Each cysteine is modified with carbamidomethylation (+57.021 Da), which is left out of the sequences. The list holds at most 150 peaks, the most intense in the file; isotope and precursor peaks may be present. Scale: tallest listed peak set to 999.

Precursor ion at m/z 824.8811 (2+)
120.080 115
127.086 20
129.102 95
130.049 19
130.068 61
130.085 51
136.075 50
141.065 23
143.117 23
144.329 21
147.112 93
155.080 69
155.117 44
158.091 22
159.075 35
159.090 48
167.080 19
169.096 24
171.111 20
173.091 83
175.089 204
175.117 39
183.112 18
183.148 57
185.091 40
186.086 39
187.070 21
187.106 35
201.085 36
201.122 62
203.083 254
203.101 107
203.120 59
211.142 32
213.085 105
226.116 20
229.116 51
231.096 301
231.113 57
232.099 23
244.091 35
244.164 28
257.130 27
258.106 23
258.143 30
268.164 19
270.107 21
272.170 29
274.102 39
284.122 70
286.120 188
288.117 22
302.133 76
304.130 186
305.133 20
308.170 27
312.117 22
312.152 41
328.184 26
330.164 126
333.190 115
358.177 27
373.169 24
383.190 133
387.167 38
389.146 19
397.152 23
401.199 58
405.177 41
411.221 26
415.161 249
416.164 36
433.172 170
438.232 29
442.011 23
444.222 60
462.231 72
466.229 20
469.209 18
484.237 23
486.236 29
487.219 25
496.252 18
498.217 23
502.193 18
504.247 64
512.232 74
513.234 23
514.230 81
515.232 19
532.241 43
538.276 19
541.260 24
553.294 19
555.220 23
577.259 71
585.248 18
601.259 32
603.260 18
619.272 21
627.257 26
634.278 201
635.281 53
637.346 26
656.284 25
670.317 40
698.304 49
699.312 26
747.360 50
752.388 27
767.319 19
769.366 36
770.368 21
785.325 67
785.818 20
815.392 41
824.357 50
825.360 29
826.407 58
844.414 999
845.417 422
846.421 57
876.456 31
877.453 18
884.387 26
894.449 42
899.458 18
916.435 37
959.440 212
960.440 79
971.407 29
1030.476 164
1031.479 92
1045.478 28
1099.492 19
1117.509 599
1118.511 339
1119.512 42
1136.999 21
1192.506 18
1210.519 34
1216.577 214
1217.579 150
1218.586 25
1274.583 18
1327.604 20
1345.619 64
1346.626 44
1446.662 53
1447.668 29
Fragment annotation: 147.112 = y1 +K, 333.190 = y2 +W, 462.231 = y3 +E, 577.259 = y4 +D, 634.278 = y5 +G, 747.360 = y6 +L, 844.414 = y7 +P, 959.440 = y8 +D, 1030.476 = y9 +A, 1117.509 = y10 +S, 1216.577 = y11 +V, 1345.619 = y12 +E, 1446.662 = y13 +T, 203.083 = b2 +MA, 304.130 = b3 +T, 433.172 = b4 +E, 532.241 = b5 +V, 619.272 = b6 +S, 129.102 = y1-H2O, 130.085 = y1-NH3, 444.222 = y3-H2O, 1099.492 = y10-H2O, 1327.604 = y12-H2O, 286.120 = b3-H2O, 415.161 = b4-H2O, 514.230 = b5-H2O, 601.259 = b6-H2O, 175.089 = a2, 405.177 = a4, 504.247 = a5, 141.065 = int. SA-H2O, 143.117 = int. LG-CO, 155.080 = int. AT-H2O, 159.075 = int. SA, 169.096 = int. VS-H2O, 171.111 = int. LG, 173.091 = int. AT, 183.148 = int. PL-CO, 185.091 = int. DP-CO, 187.070 = int. AD, 187.106 = int. VS, 201.122 = int. EV-CO, 203.101 = int. TE-CO, 211.142 = int. PL, 213.085 = int. DP, 229.116 = int. EV, 231.096 = int. TE, 258.143 = int. VSA, 268.164 = int. PLG, 274.102 = int. SAD, 284.122 = int. ADP, 302.133 = int. ATE, 312.152 = int. TEV-H2O, 330.164 = int. TEV, 373.169 = int. VSAD, 383.190 = int. DPLG, 401.199 = int. ATEV, 512.232 = int. PLGDE, 159.090 = imm. W, 232.099 = int. TE 13C, 305.133 = b3 13C, 416.164 = b4-H2O 13C, 513.234 = int. PLGDE 13C, 515.232 = b5-H2O 13C, 635.281 = y5 13C, 845.417 = y7 13C, 846.421 = y7 13C2, 960.440 = y8 13C, 1031.479 = y9 13C, 1118.511 = y10 13C, 1119.512 = y10 13C2, 1217.579 = y11 13C, 1218.586 = y11 13C2, 1346.626 = y12 13C, 1447.668 = y13 13C
Putative IDs:
- MATEVSADPLGDEWK (confidence 0.99)
Modified residues: none | Error: +1.6 ppm | Intensity explained: 78% | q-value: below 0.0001 | Protein's organism: Sparus aurata | Residues the ladder does not order: M1-A2

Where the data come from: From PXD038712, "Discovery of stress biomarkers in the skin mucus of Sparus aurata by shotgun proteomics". In terms of species, the sample is from Sparus aurata. Recorded for this sample: material: skin mucus; treatment: hypoxia. The protease used was trypsin. For these measurements the instrument was Q Exactive.